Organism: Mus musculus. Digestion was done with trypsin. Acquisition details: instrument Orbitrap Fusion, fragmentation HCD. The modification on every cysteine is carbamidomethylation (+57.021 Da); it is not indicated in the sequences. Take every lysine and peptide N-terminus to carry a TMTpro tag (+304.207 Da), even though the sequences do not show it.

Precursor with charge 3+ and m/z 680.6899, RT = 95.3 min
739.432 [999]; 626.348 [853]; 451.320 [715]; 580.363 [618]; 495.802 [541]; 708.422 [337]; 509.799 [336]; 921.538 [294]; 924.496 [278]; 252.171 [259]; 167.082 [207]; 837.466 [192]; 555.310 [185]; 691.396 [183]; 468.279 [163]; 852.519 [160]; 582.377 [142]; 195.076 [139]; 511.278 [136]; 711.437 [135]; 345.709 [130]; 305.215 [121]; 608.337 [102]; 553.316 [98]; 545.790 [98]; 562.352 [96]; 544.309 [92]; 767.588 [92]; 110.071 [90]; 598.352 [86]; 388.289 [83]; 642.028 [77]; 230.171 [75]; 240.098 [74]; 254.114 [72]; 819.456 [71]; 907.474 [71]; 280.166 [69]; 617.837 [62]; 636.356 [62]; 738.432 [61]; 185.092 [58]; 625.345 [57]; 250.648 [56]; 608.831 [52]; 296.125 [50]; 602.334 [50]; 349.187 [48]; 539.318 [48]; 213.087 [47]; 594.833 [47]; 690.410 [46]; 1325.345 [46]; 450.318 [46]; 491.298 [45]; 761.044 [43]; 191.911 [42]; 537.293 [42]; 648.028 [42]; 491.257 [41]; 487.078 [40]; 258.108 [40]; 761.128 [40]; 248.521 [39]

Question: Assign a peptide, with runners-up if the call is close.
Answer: YSALLS[Phospho]PSEQEK [99%]

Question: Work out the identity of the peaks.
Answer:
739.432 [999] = b4; 626.348 [853] = b3; 451.320 [715] = y1; 580.363 [618] = y2; 495.802 [541] = none; 708.422 [337] = y3; 509.799 [336] = none; 921.538 [294] = b6-H3PO4; 924.496 [278] = y5; 252.171 [259] = none; 167.082 [207] = internal PS-H2O; 837.466 [192] = y4; 555.310 [185] = b2; 691.396 [183] = y3-NH3; 468.279 [163] = b1; 852.519 [160] = b5; 582.377 [142] = none; 195.076 [139] = none; 511.278 [136] = y6^2+; 711.437 [135] = a4; 345.709 [130] = y3-H2O^2+; 305.215 [121] = whole tag; 608.337 [102] = b3-H2O; 553.316 [98] = none; 545.790 [98] = y7-H3PO4^2+; 562.352 [96] = y2-H2O; 544.309 [92] = none; 767.588 [92] = none; 110.071 [90] = none; 598.352 [86] = a3; 388.289 [83] = none; 642.028 [77] = none; 230.171 [75] = none; 240.098 [74] = internal EQ-H2O; 254.114 [72] = none; 819.456 [71] = y4-H2O; 907.474 [71] = y5-NH3; 280.166 [69] = none; 617.837 [62] = none; 636.356 [62] = none; 738.432 [61] = none; 185.092 [58] = internal PS; 625.345 [57] = none; 250.648 [56] = none; 608.831 [52] = none; 296.125 [50] = none; 602.334 [50] = y8-H3PO4^2+; 349.187 [48] = none; 539.318 [48] = none; 213.087 [47] = none; 594.833 [47] = none; 690.410 [46] = y3-H2O; 1325.345 [46] = none; 450.318 [46] = none; 491.298 [45] = none; 761.044 [43] = none; 191.911 [42] = none; 537.293 [42] = none; 648.028 [42] = prec-H3PO4^3+; 491.257 [41] = none; 487.078 [40] = none; 258.108 [40] = internal EQ; 761.128 [40] = none; 248.521 [39] = none